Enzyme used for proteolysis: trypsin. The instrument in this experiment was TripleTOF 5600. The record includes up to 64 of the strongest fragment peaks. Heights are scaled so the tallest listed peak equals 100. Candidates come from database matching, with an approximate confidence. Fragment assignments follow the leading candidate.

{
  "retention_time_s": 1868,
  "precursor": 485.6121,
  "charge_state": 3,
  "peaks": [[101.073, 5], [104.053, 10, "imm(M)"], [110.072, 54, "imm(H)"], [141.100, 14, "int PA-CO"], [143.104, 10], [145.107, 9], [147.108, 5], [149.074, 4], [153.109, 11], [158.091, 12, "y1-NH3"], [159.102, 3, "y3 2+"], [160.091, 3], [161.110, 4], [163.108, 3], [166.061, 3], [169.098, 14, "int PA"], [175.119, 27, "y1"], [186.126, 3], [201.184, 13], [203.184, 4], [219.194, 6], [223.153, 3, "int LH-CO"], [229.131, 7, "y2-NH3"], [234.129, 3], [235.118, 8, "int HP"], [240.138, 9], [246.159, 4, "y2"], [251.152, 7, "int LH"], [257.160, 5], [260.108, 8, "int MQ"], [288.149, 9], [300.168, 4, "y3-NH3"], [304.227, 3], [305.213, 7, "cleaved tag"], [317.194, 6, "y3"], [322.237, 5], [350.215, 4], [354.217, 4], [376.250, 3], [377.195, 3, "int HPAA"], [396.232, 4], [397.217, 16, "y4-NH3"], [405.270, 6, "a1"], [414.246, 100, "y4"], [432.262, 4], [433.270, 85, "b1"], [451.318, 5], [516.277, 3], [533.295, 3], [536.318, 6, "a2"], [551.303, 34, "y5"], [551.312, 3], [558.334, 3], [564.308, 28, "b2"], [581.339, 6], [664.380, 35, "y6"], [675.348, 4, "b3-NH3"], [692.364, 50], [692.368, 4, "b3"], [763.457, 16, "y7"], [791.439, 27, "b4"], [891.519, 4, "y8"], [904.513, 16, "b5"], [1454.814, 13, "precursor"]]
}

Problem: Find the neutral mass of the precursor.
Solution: With 1.00728 as the proton mass, (m/z − 1.00728) × 3 = 1453.814 Da.

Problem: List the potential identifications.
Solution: [iTRAQ8plex]-QMQVLHPAAR [very high]